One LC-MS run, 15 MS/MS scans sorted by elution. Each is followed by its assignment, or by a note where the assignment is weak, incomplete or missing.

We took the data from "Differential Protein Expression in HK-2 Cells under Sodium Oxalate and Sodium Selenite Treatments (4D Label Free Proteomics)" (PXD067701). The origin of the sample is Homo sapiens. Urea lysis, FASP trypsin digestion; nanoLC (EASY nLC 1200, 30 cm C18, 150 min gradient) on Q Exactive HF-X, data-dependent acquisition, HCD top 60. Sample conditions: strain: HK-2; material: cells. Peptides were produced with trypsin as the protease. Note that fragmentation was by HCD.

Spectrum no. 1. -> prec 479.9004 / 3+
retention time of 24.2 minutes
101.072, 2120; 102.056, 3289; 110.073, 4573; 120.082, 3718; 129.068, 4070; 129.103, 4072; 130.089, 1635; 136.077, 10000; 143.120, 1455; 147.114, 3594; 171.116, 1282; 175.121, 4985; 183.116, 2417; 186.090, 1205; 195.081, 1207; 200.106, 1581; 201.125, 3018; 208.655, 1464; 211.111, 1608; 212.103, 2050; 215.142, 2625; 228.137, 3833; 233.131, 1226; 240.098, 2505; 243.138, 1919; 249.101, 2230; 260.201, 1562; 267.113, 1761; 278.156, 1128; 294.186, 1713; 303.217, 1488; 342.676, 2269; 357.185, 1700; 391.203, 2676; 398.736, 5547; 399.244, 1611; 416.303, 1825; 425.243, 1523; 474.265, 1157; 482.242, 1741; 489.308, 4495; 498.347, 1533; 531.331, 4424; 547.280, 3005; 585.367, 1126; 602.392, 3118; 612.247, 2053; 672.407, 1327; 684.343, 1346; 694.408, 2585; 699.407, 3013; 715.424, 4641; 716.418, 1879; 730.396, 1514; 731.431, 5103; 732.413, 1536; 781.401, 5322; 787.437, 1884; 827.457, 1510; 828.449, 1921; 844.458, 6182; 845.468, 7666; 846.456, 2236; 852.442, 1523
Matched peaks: 175.12 y1, 547.28 y3, 684.34 y4, 342.68 y4++, 781.40 y5, 391.20 y5++, 852.44 y6, 482.24 y7-NH3++, 240.10 b2-H2O, 102.06 a1, 101.07 Imm-Q, 110.07 Imm-H
ID: EQEAQAPHWWR
Confidence: very high, 99%
Intensity explained: 21%; Protein match: Large ribosomal subunit protein mL38 (MRPL38, Q96DV4); Residues: 62-72

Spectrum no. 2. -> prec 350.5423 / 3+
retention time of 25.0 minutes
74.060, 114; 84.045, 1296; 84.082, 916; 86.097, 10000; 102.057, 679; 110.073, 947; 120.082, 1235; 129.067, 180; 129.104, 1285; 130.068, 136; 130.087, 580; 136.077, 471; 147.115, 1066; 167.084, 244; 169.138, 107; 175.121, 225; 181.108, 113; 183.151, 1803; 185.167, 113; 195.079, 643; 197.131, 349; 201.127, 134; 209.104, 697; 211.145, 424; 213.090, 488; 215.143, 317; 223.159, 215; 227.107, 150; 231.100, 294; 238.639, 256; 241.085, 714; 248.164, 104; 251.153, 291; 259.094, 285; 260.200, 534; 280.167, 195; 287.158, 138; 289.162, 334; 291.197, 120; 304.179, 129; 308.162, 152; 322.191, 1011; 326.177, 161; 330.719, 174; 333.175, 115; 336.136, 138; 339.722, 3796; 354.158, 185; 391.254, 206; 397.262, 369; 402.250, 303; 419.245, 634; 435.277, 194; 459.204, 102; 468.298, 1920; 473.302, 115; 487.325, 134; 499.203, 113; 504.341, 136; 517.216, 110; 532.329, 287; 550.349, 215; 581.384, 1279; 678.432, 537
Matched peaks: 147.12 y1, 74.06 y1++, 260.20 y2, 397.26 y3, 468.30 y4, 581.38 y5, 291.20 y5++, 678.43 y6, 339.72 y6++, 259.09 b2, 129.10 y1-H2O, 130.09 y1-NH3, 241.09 b2-H2O, 102.06 a1, 231.10 a2, 183.15 internal IP-CO, 209.10 internal AH, 211.15 internal IP, 223.16 internal HI-CO, 251.15 internal HI, 322.19 internal IAH, 419.25 internal PIAH, 435.28 internal IAHI, 532.33 internal PIAHI, 84.05 Imm-E-H2O, 84.08 Imm-K-NH3, 86.10 Imm-L/I, 110.07 Imm-H
ID: EEIPIAHIK
Confidence: very high, 99%
Intensity explained: 79%; Protein match: Small ribosomal subunit protein uS11m (MRPS11, P82912); Residues: 81-89

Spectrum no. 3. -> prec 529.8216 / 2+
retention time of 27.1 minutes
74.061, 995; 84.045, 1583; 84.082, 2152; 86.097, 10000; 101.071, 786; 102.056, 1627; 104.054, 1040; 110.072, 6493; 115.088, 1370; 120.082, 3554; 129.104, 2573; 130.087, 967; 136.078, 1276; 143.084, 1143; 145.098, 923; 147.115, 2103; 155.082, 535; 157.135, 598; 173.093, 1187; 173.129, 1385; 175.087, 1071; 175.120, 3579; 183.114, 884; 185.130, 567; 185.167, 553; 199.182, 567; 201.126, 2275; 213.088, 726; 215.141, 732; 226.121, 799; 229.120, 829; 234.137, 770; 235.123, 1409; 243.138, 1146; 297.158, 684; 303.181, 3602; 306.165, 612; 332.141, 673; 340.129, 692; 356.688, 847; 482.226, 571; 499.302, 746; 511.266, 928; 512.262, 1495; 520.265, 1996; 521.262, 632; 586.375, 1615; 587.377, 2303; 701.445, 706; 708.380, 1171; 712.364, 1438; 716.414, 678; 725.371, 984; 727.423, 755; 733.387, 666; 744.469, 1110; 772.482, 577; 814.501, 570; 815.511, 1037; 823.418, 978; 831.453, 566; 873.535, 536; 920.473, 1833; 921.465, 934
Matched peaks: 147.12 y1, 744.47 y6, 815.51 y7, 143.08 b2, 129.10 y1-H2O, 130.09 y1-NH3, 727.42 y6-NH3, 226.12 b3-H2O, 297.16 b4-H2O, 115.09 a2, 74.06 Imm-T, 84.08 Imm-K-NH3, 86.10 Imm-L/I
ID: AATALK(carb)DVVK
Confidence: low, 40%
Lower-ranked matches: something unlisted (low, 60%)

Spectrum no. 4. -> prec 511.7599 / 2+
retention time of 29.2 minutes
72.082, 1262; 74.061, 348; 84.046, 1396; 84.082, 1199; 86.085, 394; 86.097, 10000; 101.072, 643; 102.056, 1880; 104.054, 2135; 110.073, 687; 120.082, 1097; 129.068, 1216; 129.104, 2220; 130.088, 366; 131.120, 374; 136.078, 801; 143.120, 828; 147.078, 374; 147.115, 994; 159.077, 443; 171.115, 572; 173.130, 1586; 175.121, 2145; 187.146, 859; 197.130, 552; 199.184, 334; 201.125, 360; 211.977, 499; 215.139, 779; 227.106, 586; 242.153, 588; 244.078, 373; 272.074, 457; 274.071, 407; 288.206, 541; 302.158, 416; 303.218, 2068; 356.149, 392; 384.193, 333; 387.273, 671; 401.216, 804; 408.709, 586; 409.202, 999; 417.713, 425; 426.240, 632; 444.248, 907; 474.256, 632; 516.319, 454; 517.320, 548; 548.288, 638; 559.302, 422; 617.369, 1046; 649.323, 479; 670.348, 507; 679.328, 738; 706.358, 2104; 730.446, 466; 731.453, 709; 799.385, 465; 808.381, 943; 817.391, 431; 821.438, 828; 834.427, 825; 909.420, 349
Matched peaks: 175.12 y1, 401.22 y3, 548.29 y4, 679.33 y5, 808.38 y6, 909.42 y7, 215.14 b2, 384.19 y3-NH3, 197.13 b2-H2O, 187.15 a2, 74.06 Imm-T, 84.05 Imm-E-H2O, 86.10 Imm-L/I, 102.06 Imm-E, 104.05 Imm-M, 120.08 Imm-F
ID: LTEMFPER
Confidence: very high, 99%
Intensity explained: 42%; Protein match: Mitochondrial import receptor subunit TOM22 homolog (TOMM22, Q9NS69); Residues: 51-58

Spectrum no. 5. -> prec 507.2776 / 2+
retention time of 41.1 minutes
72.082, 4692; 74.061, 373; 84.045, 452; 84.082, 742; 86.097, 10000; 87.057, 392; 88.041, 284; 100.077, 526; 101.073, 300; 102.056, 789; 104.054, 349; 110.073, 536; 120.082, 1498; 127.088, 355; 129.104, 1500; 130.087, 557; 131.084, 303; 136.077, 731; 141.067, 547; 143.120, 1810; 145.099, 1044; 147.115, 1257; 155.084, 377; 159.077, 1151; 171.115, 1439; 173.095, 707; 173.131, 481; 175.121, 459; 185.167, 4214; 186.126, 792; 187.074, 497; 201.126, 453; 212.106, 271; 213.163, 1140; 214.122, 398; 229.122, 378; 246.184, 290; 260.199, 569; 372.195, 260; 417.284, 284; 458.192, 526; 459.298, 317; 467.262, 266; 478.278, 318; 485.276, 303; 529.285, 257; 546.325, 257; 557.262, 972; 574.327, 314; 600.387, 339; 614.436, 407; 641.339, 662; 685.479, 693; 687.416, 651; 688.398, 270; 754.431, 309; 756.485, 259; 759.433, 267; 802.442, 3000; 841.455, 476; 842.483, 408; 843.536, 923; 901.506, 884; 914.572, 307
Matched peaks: 147.12 y1, 260.20 y2, 478.28 y4, 641.34 y5, 754.43 y6, 841.46 y7, 173.10 b2, 129.10 y1-H2O, 130.09 y1-NH3, 155.08 b2-H2O, 145.10 a2, 74.06 Imm-T, 84.08 Imm-K-NH3, 86.10 Imm-L/I, 104.05 Imm-M, 136.08 Imm-Y
ID: ATSLYSMIK
Confidence: high, 90%
Intensity explained: 35%; Protein match: Annexin A5 (ANXA5, P08758); Residues: 293-301

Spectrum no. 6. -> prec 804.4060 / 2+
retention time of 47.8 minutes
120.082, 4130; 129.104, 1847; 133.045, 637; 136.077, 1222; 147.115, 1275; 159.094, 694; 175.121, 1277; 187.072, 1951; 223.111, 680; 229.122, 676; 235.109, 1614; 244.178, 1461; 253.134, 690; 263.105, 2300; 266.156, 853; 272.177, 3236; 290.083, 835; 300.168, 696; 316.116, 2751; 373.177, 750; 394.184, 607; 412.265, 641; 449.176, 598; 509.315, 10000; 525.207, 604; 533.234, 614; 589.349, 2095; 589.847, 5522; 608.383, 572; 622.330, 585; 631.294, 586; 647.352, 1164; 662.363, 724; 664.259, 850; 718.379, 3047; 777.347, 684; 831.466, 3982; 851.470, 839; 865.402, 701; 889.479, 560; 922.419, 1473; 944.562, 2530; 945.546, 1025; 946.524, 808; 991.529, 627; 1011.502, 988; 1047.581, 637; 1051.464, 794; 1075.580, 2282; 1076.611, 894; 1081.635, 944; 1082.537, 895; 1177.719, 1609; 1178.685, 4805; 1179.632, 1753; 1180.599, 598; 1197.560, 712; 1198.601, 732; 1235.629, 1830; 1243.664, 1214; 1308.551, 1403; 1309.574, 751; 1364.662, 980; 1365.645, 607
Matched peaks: 147.12 y1, 647.35 y6, 718.38 y7, 831.47 y8, 944.56 y9, 1075.58 y10, 1235.63 y11, 1364.66 y12, 373.18 b4, 664.26 b6, 777.35 b7, 129.10 y1-H2O, 133.05 Imm-C(cam)
ID: SGVEC(cam)MIIANDATVK
Confidence: high, 90%
Intensity explained: 23%; Protein match: Methylcrotonoyl-CoA carboxylase beta chain, mitochondrial (MCCC2, Q9HCC0); Residues: 127-141

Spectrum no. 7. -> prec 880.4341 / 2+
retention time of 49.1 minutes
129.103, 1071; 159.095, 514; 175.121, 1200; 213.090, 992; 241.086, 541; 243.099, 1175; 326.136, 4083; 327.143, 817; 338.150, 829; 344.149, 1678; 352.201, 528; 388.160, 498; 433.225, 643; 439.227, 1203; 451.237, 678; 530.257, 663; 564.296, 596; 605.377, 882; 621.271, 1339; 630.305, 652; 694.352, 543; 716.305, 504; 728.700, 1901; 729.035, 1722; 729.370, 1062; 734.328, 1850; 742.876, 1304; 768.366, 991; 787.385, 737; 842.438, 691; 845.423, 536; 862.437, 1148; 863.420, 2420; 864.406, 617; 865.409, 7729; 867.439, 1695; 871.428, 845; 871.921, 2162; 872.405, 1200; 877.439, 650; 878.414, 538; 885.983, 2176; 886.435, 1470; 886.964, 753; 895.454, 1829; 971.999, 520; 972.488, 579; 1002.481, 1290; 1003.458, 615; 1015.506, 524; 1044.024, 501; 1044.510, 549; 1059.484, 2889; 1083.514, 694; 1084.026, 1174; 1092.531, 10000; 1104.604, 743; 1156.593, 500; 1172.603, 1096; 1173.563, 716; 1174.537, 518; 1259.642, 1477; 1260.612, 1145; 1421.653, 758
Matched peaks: 175.12 y1, 621.27 y6, 865.41 y8, 1002.48 y9, 1059.48 y10, 630.31 y12++, 787.39 y16++, 388.16 b4, 895.45 b9, 877.44 b9-H2O, 439.23 b9-H2O++, 871.43 precursor-H2O++, 871.92 precursor-NH3++, 159.10 Imm-W
ID: WGGSLSLGHPFGATGC(cam)R
Confidence: high, 90%
Intensity explained: 28%; Protein match: Trifunctional enzyme subunit beta, mitochondrial (HADHB, P55084); Residues: 420-436

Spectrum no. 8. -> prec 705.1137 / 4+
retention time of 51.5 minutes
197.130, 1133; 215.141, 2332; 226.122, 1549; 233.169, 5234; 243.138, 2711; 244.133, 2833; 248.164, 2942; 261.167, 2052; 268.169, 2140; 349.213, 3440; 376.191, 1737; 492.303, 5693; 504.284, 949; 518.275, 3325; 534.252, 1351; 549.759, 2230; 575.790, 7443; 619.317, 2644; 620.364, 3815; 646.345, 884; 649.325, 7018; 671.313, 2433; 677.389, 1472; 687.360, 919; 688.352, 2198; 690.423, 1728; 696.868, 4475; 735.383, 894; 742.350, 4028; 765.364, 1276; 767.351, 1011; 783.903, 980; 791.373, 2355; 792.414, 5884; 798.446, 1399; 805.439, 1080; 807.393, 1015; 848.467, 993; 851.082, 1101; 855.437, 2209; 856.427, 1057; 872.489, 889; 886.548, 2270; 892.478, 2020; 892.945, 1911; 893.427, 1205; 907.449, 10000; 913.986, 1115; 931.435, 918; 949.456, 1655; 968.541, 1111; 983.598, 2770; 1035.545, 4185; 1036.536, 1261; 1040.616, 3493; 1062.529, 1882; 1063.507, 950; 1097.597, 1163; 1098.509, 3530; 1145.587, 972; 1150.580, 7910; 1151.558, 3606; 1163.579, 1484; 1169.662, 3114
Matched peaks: 534.25 y4, 671.31 y5, 742.35 y6, 855.44 y7, 268.17 b3
ID: PAVLQVEC(cam)HPYLAQNELIAHC(cam)QAR
Confidence: high, 90%
Intensity explained: 8%; Protein match: Aldo-keto reductase family 1 member A1 (AKR1A1, P14550); Residues: 180-203

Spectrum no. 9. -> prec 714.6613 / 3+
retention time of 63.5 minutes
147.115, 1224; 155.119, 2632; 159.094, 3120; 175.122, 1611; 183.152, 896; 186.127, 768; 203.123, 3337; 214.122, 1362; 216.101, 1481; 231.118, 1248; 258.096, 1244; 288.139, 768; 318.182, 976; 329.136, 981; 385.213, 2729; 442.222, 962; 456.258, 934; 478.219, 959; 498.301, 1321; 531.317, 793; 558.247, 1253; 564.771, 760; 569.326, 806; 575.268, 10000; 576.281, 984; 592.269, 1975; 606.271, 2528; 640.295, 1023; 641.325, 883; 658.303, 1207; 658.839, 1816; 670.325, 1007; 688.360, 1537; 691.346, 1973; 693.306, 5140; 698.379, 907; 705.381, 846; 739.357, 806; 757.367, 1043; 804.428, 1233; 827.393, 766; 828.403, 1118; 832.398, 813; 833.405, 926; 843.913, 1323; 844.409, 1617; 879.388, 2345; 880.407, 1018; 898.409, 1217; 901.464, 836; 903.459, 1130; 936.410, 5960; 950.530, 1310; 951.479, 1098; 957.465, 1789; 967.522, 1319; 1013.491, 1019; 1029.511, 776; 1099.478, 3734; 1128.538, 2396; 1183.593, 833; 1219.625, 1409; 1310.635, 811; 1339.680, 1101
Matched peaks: 175.12 y1, 606.27 y5, 693.31 y6, 879.39 y7, 936.41 y8, 1099.48 y9, 658.30 b6, 757.37 b7, 828.40 b8, 739.36 b7-H2O, 159.09 Imm-W
ID: ESPC(cam)ALVASQYGWSGNMER
Confidence: high, 90%
Intensity explained: 28%; Protein match: Endoplasmin (HSP90B1, P14625); Residues: 642-660

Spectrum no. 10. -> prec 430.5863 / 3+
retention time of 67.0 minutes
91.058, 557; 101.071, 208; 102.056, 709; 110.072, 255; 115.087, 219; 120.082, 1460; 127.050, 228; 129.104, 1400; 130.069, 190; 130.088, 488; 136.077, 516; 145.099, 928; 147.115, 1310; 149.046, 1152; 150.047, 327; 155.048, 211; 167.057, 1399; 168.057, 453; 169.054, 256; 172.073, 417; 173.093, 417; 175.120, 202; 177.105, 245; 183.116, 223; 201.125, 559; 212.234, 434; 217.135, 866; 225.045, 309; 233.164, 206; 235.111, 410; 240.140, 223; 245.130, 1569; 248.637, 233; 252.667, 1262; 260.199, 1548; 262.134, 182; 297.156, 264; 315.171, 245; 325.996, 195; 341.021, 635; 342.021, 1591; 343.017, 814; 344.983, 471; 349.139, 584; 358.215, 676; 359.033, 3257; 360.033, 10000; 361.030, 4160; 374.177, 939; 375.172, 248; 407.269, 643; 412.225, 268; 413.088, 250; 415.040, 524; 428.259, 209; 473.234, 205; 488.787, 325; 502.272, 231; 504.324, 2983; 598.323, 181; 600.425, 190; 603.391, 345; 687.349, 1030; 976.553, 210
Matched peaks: 147.12 y1, 260.20 y2, 407.27 y3, 504.32 y4, 252.67 y4++, 603.39 y5, 976.55 y8, 488.79 y8++, 687.35 b6, 129.10 y1-H2O, 130.09 y1-NH3, 358.22 y6-NH3++, 297.16 b3-NH3, 374.18 internal PFE, 502.27 internal KPFE, 102.06 Imm-E, 120.08 Imm-F
ID: NAKPFEVPFLK
Confidence: very high, 99%
Intensity explained: 30%; Protein match: ADP-sugar pyrophosphatase (NUDT5, Q9UKK9); Residues: 208-218

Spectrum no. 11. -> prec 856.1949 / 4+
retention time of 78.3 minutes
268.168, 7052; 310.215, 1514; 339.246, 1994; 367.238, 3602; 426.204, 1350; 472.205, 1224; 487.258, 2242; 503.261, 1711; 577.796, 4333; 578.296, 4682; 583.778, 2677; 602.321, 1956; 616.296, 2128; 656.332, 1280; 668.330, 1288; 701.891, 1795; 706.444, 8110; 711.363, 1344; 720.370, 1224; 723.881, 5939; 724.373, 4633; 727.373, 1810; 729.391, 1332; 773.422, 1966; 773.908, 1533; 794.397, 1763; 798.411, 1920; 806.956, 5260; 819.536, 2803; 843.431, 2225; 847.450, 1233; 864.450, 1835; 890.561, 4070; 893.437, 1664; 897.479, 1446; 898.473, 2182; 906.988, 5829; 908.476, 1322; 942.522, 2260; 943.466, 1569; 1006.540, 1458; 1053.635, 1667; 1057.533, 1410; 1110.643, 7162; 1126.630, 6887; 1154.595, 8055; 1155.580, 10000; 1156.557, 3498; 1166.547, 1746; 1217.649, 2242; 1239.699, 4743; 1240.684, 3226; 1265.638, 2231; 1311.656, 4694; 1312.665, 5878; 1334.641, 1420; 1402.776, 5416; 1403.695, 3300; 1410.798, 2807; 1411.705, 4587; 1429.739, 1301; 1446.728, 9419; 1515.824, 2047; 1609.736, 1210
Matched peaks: 727.37 y7, 1446.73 y14, 723.88 y14++, 906.99 y18++, 1166.55 b11, 583.78 b11++, 1609.74 b15, 898.47 y18-NH3++, 1155.58 y23-NH3++, 1334.64 b13-H2O, 268.17 internal PAV, 367.24 internal PAVV
ID: INNAHTIGC(cam)NAVSWAPAVVPGSLIDHPSGQKPN
Confidence: low, 60%
Lower-ranked matches: something unlisted (low, 40%)

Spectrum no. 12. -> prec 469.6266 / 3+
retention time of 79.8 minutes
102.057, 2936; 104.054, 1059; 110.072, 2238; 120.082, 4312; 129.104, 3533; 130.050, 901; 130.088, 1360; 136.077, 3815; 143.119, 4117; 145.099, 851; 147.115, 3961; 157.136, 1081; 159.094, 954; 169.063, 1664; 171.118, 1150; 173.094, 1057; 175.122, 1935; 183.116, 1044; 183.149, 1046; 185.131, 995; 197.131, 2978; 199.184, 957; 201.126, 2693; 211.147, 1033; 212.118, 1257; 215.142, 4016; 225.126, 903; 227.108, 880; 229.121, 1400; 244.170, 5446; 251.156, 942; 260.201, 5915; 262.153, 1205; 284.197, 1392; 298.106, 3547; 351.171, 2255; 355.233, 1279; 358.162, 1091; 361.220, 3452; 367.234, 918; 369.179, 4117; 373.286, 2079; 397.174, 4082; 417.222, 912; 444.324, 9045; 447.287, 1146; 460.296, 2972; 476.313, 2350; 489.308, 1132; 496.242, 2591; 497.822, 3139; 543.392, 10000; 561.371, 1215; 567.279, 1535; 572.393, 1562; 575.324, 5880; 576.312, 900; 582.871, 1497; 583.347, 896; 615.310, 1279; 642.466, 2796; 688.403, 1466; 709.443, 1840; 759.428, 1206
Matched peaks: 175.12 y1, 572.39 y4, 709.44 y5, 355.23 y5++, 447.29 y7++, 497.82 y8++, 582.87 y10++, 489.31 y8-NH3++, 225.13 b2-H2O, 102.06 a1, 215.14 a2, 110.07 Imm-H
ID: ELGITALHIK(carb)LR
Confidence: low, 40%
Lower-ranked matches: something unlisted (low, 60%)

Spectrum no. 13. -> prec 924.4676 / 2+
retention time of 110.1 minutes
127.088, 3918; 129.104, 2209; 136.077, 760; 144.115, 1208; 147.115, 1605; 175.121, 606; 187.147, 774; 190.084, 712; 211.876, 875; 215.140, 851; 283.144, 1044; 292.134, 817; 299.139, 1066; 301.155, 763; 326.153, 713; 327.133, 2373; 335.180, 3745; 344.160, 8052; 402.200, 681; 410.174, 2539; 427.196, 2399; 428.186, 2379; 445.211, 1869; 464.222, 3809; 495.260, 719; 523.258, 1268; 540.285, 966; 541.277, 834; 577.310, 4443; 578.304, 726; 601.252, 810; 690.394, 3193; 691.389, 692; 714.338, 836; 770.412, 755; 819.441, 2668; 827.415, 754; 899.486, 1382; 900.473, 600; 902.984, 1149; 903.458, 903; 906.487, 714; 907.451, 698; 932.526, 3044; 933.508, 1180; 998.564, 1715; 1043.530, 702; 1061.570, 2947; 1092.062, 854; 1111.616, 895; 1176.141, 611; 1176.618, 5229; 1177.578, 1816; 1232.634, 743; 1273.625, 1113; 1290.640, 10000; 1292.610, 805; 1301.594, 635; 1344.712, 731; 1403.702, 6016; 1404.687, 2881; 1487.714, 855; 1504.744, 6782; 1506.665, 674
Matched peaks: 147.12 y1, 335.18 y3, 464.22 y4, 577.31 y5, 690.39 y6, 819.44 y7, 932.53 y8, 1061.57 y9, 1290.64 y11, 344.16 b3, 445.21 b4, 129.10 y1-H2O, 1273.63 y11-NH3, 326.15 b3-H2O, 327.13 b3-NH3, 427.20 b4-H2O, 428.19 b4-NH3, 540.29 b5-H2O, 187.15 internal TL-CO, 215.14 internal TL
ID: DGK(carb)TLNDELEIIEGMK
Confidence: high, 90%
Intensity explained: 49%; Protein match: 60 kDa heat shock protein, mitochondrial (HSPD1, P10809); Residues: 203-218

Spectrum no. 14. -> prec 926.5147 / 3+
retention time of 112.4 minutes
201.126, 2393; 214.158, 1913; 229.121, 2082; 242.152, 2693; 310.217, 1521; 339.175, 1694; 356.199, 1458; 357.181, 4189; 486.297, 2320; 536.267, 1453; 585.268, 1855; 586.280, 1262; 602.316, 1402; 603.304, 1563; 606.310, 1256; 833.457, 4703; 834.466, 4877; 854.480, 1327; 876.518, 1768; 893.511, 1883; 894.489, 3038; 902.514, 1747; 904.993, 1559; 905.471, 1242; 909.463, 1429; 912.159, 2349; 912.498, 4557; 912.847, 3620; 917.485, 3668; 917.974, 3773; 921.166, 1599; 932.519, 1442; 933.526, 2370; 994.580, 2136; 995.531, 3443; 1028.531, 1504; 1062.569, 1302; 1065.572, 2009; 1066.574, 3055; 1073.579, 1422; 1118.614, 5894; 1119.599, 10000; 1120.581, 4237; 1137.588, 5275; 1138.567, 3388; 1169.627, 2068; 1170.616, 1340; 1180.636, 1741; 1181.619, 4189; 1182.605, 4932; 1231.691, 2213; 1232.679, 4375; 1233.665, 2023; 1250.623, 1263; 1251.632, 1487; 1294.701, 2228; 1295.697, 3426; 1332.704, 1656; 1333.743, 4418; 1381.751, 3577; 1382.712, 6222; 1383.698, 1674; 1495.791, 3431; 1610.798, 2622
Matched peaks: 902.51 y8, 1332.70 y25++, 606.31 b5, 1028.53 b9, 1182.61 b11, 1294.70 b25++, 917.49 y18-NH3++, 310.22 b3-H2O, 909.46 b8-H2O
ID: LTLYDIAHTPGVAADLSHIETKAAVK(carb)
Confidence: very low, 35%
Lower-ranked matches: something unlisted (moderate, 65%)

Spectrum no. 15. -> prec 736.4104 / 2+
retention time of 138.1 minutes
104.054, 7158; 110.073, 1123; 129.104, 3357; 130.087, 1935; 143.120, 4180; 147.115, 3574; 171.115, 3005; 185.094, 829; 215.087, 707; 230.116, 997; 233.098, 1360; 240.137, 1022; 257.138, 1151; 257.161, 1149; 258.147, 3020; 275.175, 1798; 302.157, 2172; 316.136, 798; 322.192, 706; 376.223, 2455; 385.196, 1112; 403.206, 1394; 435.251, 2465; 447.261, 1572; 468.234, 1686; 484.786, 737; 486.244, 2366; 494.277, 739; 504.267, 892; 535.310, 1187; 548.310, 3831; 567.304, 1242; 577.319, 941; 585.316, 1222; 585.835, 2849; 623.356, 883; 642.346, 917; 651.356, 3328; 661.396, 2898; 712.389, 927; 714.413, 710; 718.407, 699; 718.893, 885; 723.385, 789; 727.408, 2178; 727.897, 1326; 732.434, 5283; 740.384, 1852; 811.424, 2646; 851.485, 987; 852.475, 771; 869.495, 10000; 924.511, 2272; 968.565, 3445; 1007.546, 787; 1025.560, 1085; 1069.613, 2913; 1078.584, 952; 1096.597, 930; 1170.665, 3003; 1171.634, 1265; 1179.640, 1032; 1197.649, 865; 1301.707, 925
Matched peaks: 147.12 y1, 275.18 y2, 376.22 y3, 447.26 y4, 548.31 y5, 661.40 y6, 732.43 y7, 869.50 y8, 435.25 y8++, 968.57 y9, 484.79 y9++, 1069.61 y10, 535.31 y10++, 1170.67 y11, 585.84 y11++, 1301.71 y12, 651.36 y12++, 171.12 b2, 302.16 b3, 403.21 b4, 740.38 b7, 811.42 b8, 924.51 b9, 1025.56 b10, 1096.60 b11, 1197.65 b12, 129.10 y1-H2O, 130.09 y1-NH3, 258.15 y2-NH3, 851.49 y8-H2O, 852.48 y8-NH3, 577.32 y11-NH3++, 642.35 y12-H2O++, 385.20 b4-H2O, 486.24 b5-H2O, 585.32 b6-H2O, 1007.55 b10-H2O, 1078.58 b11-H2O, 1179.64 b12-H2O, 143.12 a2, 712.39 a7, 727.41 precursor-H2O++, 727.90 precursor-NH3++, 215.09 internal MT-H2O, 230.12 internal TQ, 233.10 internal MT, 322.19 internal HAI, 104.05 Imm-M, 110.07 Imm-H
ID: GLMTTVHAITATQK
Confidence: very high, 99%
Intensity explained: 88%; Protein match: Glyceraldehyde-3-phosphate dehydrogenase (GAPDH, P04406); Residues: 173-186